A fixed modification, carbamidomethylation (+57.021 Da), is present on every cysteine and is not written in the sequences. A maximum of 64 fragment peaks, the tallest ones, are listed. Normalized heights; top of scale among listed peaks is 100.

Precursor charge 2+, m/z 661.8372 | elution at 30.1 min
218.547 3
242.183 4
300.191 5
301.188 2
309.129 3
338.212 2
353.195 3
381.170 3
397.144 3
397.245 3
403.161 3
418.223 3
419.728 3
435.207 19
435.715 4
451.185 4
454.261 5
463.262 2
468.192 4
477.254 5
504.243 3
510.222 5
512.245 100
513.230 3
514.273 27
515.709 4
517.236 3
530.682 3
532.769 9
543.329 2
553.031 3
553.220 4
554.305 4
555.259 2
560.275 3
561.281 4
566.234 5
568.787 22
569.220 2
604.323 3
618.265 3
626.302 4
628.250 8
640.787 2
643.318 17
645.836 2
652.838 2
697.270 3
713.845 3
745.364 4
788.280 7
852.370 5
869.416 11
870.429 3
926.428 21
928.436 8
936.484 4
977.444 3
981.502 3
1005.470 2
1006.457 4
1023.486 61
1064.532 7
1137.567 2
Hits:
#1 SVLPGPEEPGGQR, secure
PTMs: none
Calculated monoisotopic mass: 1321.6626 Da
Error: -2.1 ppm
Explained intensity: 65%
Source protein: Nestin (NES, P48681)
Residues: 439-451
Organism: Homo sapiens
Neutral mass: 1321.660 Da
Termini: one end was not made by the enzyme
Annotated peaks:
b3	300.19
b4	397.25
y8++	435.21
b5	454.26
internal PGPEE	510.22
y10++	512.25
y5	514.27
y11-NH3++	560.28
y11++	568.79
y6	643.32
parent-H2O++	652.84
y8-NH3	852.37
y8	869.42
y9	926.43
y10-H2O	1005.47
y10-NH3	1006.46
y10	1023.49

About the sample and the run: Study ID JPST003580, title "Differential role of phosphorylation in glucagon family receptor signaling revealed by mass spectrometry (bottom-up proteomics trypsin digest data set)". Taxonomy: Homo sapiens. Conditions of this sample: strain: FreeStyle 293-F; material: cells; treatment: glucagon (1-29); dose: 1 µM; time: 10 min. Proteins were digested with trypsin.